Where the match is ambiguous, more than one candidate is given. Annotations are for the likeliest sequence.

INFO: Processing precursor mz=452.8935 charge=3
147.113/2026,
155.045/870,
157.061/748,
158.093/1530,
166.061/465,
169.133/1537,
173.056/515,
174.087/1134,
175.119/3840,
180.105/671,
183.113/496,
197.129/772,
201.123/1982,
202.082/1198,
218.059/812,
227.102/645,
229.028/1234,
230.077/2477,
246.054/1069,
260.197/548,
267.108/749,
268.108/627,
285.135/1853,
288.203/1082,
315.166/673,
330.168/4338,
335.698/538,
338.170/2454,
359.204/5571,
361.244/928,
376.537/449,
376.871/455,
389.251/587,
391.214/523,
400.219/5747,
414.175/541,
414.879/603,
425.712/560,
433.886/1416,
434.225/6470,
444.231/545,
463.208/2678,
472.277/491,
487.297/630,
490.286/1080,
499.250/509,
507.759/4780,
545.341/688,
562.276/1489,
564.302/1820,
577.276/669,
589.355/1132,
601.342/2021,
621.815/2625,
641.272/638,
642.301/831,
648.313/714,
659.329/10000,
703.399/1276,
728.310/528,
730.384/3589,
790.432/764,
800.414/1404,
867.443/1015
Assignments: y1-NH3 = 158.093, y1 = 175.119, y3^2 = 180.105, a3 = 202.082, b3 = 230.077, y3 = 359.204, y9^3 = 376.537, y9^3 iso1 = 376.871, internal FHE = 414.175, y10^3 = 414.879, y7-NH3^2 = 425.712, y11^3 = 433.886, y7^2 = 434.225, y4 = 487.297, y8-NH3^2 = 499.250, y8^2 = 507.759, y9^2 = 564.302, y5 = 601.342, y10^2 = 621.815, y6 = 730.384, y7 = 867.443
Leading candidate: GGDLFHENKPSR [0.99]
Modified residues: none
Chemical formula: C58H89N19O19
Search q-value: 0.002
Source protein: Double-strand break repair protein MRE11 (MRE11, P49959)
Location: 58-69
Neutral mass: 1355.659 Da
Residues the ladder does not order: P10-S11

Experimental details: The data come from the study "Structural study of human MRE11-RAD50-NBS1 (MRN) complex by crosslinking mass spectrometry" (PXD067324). Species of origin: Homo sapiens. Experimental condition: material: purified recombinant MRN complex with ATM and DNA; strain: Expi293F (expression host); treatment: BS3 crosslinking with 80 bp dsDNA, ATP and ATM; extract: in-gel trypsin digest. Peptides were generated by digestion with trypsin. What were the spectra measured on? Orbitrap Exploris 480. The software merged each recognised isotope cluster into one peak at charge 1.